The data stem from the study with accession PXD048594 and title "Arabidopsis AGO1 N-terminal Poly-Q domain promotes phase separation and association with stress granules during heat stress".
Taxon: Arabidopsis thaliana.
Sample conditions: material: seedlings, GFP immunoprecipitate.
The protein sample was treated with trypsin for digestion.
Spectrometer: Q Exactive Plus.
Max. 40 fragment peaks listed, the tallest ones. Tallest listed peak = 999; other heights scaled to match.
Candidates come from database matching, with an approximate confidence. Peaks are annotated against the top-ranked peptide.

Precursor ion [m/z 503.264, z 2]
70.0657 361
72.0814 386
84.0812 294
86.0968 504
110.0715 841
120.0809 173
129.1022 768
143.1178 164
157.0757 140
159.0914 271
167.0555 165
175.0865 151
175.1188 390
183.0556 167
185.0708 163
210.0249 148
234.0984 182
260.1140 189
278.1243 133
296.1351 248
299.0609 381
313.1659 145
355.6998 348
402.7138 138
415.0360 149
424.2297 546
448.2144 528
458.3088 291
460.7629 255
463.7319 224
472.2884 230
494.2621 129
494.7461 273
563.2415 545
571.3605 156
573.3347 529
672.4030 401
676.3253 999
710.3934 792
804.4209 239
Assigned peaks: 175.12 (y1 +R), 458.31 (y4 +IIG), 573.33 (y5 +D), 710.39 (y6 +H), 355.70 (y6^2), 424.23 (y7^2 +H), 296.14 (b3 +GTH), 278.12 (b3-H2O), 494.26 (p-H2O^2), 494.75 (p-NH3^2), 86.10 (imm L/I), 110.07 (imm H)
Putative peptide: GTHHDIIGR
Conf.: firm
Calculated mass: 1004.5152 Da; Precursor neutral mass: 1004.513 Da